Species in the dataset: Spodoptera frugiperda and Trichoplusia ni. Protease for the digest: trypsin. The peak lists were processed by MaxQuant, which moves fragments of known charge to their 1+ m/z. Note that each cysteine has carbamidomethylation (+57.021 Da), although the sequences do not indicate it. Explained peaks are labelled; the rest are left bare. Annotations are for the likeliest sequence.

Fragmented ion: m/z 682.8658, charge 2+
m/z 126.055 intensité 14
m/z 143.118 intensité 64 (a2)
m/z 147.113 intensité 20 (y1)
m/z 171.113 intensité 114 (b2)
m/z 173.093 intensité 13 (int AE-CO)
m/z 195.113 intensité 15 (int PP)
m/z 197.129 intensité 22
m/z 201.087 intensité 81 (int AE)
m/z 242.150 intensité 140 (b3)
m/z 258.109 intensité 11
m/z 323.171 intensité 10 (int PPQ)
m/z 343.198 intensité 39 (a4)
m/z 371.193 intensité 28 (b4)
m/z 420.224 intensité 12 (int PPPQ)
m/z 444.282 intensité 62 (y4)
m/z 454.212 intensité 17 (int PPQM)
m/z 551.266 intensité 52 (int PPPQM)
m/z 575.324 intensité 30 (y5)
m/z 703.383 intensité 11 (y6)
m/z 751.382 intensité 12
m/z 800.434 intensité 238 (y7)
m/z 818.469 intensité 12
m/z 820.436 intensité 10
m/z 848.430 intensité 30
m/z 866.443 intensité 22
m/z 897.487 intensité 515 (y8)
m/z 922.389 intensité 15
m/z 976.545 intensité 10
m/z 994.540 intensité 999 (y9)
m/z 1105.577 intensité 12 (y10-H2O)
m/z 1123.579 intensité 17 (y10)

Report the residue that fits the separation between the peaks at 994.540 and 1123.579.
For a gap of 129.039, the match is glutamate (E), with residue mass 129.043.

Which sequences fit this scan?
GLAEPPPQMPSIK [0.99]

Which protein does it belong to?
Longitudinals lacking protein-like (LOC118277377, A0A2H1VHN2, Spodoptera frugiperda), residues 113 to 125; it is shared, with other genes numbering 1.

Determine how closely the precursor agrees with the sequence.
Theoretical m/z = 682.8658, thus error = +0.1 ppm.

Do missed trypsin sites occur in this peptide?
Missed sites: 0.

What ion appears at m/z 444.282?
m/z 444.282, ion y4, the last 4 residues (PSIK), charge 1+.